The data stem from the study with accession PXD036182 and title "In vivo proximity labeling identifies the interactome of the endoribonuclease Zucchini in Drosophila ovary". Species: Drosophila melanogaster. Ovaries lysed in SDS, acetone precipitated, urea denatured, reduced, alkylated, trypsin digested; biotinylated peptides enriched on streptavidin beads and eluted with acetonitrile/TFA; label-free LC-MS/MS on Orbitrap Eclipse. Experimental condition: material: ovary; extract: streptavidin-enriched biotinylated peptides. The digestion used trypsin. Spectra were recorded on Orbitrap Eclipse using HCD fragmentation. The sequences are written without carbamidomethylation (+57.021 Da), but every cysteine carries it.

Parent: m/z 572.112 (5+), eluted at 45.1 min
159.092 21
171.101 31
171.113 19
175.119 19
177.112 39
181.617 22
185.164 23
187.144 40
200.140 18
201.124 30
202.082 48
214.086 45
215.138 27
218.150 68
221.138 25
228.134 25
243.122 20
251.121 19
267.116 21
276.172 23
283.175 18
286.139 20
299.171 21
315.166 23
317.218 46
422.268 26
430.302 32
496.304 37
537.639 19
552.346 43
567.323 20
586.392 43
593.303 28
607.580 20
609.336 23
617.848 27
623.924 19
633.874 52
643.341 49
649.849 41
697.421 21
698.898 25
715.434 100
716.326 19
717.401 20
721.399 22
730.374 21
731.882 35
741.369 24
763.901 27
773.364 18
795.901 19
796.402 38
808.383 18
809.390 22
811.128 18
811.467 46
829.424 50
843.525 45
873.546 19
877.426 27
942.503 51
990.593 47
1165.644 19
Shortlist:
1) MFM(ox)PKAHRVAIYEYLFKEGVIVAK (tentative, 50%)
2) M(ox)FMPKAHRVAIYEYLFKEGVIVAK (tentative, 45%)
Precursor neutral mass: 2855.524 Da
Peak labels for the first candidate:
218.150 y2
317.218 y3
430.302 y4
586.392 y6
715.434 y7
843.525 y8
422.268 y8++
990.593 y9
552.346 y10++
633.874 y11++
811.128 y21+++
593.303 b10++
649.849 b11++
795.901 b13++
877.426 b14++
200.140 y2-H2O
201.124 y2-NH3
697.421 y7-H2O
251.121 a2
286.139 int EGV
315.166 int KEG
811.467 y21+++ M+1